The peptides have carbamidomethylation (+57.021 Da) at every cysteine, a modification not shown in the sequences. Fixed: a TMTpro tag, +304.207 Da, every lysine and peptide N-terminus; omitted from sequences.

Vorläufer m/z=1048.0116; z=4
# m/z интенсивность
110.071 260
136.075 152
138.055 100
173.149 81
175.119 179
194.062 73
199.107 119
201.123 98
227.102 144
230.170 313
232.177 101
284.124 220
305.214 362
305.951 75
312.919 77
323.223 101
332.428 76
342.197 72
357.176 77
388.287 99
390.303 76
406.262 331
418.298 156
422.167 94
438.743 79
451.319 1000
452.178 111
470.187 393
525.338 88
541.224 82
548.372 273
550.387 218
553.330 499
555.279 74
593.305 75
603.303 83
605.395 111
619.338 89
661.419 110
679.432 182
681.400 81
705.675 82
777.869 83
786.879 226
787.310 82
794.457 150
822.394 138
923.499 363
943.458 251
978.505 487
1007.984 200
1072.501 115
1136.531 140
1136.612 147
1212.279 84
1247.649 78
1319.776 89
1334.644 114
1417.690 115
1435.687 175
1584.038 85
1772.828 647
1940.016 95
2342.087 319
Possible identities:
  TFPPEEEAETHAELEEQAPEGADIQNVEDEVK (prob. 99%)
Calculated mass: 4188.0156 Da
Intensity explained: 62%
Source protein: Aspartyl/asparaginyl beta-hydroxylase (Asph, Q8BSY0)
Organism: Mus musculus
Order not fixed by the main ion series: P3-E9, A18-Q25, N26-V27
Assigned peaks: 451.319 is y(1)+, 550.387 is y(2)+, 679.432 is y(3)+, 794.457 is y(4)+, 923.499 is y(5)+, 1136.612 is y(7)+, 406.262 is b(1)+, 553.330 is b(2)+, 1334.644 is b(9)+, 1435.687 is b(10)+, 786.879 is b(11)++, 822.394 is b(12)++, 1772.828 is b(13)+, 943.458 is b(14)++, 1007.984 is b(15)++, 1072.501 is b(16)++, 1136.531 is b(17)++, 661.419 is y(3)-H2O+, 1247.649 is y(8)-NH3+, 1417.690 is b(10)-H2O+, 777.869 is b(11)-H2O++, 525.338 is a(2)+, 199.107 is internal PE-CO, 227.102 is internal PE, 284.124 is internal PEG, 357.176 is internal DIQ, 470.187 is internal PEGAD, 110.071 is immonium H, 305.214 is intact tag

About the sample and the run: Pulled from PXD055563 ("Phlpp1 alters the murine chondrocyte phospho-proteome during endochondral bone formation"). Sample organism: Mus musculus. Conditions of this sample: material: chondrocytes; extract: total protein (unenriched); fraction: 04. Enzyme: trypsin. Spectrometer: Orbitrap Fusion Lumos.